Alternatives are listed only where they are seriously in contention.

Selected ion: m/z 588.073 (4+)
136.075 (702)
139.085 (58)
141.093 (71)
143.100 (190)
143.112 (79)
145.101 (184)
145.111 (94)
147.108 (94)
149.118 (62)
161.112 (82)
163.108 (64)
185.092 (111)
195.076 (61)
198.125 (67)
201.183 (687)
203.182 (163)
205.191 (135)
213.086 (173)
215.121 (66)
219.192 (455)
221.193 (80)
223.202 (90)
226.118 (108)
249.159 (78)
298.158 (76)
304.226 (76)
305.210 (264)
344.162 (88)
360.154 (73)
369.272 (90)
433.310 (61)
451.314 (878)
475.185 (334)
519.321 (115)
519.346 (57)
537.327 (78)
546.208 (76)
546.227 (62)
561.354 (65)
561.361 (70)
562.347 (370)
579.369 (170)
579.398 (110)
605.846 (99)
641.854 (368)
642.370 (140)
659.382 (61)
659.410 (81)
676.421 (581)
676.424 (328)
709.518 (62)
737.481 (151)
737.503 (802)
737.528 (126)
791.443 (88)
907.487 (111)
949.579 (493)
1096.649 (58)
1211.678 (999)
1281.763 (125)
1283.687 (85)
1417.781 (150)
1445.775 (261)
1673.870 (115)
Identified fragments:
1211.678,b5
451.314,y1
737.503,b1
136.075,immonium Y
949.579,b3
562.347,y2-NH3
641.854,b6 2+
676.424,y3
305.210,cleaved tag
1445.775,b7
213.086,internal PD
579.369,y2
1417.781,a7
1673.870,b9
185.092,internal PD-CO
226.118,internal PQ
791.443,y4
659.410,y3-NH3
546.208,internal PDFDA
360.154,internal PDF
561.361,y2-H2O
198.125,internal PQ-CO
709.518,a1
433.310,y1-H2O
1096.649,b4
Peptide: (itraq8)-K(itraq8)PDFDAYIDPQK(itraq8)
Reliability: 99%
Elemental formula: C87[13C]21H169N24[15N]3O30
Bonds covered: 10 of 11
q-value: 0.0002
Protein match: Phosphoribulokinase (Ahy_Scaffold1g107368, A0A444WVJ5)
Protein positions: 239-250
Species: Arachis hypogaea
Measured neutral mass: 2348.263 Da

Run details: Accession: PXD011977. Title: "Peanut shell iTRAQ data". Species sampled: Arachis hypogaea. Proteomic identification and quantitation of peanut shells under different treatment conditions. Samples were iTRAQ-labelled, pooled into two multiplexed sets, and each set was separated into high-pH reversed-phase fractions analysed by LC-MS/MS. Sample conditions: run type: fraction series; material: shell; extract: high-pH reversed-phase peptide fraction; itraq channels: mixed treatment conditions. The sample was digested using trypsin. Data were collected on TripleTOF 5600.